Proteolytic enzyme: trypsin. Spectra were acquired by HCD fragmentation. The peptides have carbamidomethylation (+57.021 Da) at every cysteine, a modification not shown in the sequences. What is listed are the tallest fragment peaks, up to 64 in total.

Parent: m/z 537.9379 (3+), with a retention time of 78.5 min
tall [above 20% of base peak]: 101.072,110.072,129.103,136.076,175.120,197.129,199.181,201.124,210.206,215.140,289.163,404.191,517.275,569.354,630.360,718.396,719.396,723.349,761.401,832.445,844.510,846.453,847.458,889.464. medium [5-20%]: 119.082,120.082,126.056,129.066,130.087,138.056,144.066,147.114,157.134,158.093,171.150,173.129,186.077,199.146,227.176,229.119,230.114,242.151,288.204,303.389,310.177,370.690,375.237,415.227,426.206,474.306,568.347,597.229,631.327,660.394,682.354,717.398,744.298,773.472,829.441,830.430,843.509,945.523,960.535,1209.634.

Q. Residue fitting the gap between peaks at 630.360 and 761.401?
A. The interval measures 131.041 and matches methionine (M), residue mass 131.040.

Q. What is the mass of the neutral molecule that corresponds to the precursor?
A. Computed: 1610.792 Da. Method: (m/z − 1.00728) × 3.

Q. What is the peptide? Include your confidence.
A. KDNDIHQMIIDGGR
Match confidence: secure, 99%

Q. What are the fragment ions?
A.
- imm. Q, 101.072
- imm. H, 110.072
- y1-NH3, 158.093
- y1, 175.120
- y3, 289.163
- y4, 404.191
- b7^2, 426.206
- y5, 517.275
- y6, 630.360
- b6, 723.349
- y7, 761.401
- y8, 889.464

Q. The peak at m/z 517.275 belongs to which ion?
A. The identity of the m/z 517.275 peak is y5: the last 5 residues (IDGGR), charge 1+.

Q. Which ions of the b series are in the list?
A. b6 and b7.

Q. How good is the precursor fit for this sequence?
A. m/z calculated: 537.9351. Resulting error: +5.2 ppm.

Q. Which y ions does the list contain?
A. y1, y3, y4, y5, y6, y7 and y8.